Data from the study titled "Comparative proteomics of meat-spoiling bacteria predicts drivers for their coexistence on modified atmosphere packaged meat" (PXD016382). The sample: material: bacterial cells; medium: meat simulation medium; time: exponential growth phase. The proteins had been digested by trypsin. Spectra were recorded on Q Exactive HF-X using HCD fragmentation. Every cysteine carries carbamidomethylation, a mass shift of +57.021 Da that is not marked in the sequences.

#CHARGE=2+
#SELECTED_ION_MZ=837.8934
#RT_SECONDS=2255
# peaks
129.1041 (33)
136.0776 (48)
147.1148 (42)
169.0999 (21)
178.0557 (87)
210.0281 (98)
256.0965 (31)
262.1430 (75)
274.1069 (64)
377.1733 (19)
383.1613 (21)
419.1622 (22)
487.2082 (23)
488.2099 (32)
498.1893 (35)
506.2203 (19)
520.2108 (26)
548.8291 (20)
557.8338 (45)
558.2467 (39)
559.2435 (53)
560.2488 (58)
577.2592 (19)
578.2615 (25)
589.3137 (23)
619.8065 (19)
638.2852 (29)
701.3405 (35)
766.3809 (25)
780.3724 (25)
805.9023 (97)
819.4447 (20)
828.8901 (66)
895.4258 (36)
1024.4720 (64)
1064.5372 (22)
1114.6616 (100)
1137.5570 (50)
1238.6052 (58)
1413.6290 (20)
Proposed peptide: DGTYTLEEKNFDDK
Confidence: secure
Modified residues: none
Chemical formula: C72H107N17O29
Mass error: +18.0 ppm
Backbone bonds with an ion: 11 of 13
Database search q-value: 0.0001
Precursor neutral mass: 1673.772 Da
Order not fixed by the main ion series: G2-T3, N10-F11
Peak assignments: y2 (262.1430) | precursor-H2O 2+ (828.8901) | b3 (274.1069) | y8 (1024.4720) | y10 (1238.6052) | y9 (1137.5570) | immonium Y (136.0776) | y1 (147.1148) | y7 (895.4258) | y11 2+ (701.3405) | y1-H2O (129.1041) | b3-H2O (256.0965) | y5 (638.2852) | b5-H2O (520.2108) | y13 2+ (780.3724) | y6 (766.3809) | b4-H2O (419.1622) | b12 (1413.6290) | y10 2+ (619.8065) | y3 (377.1733)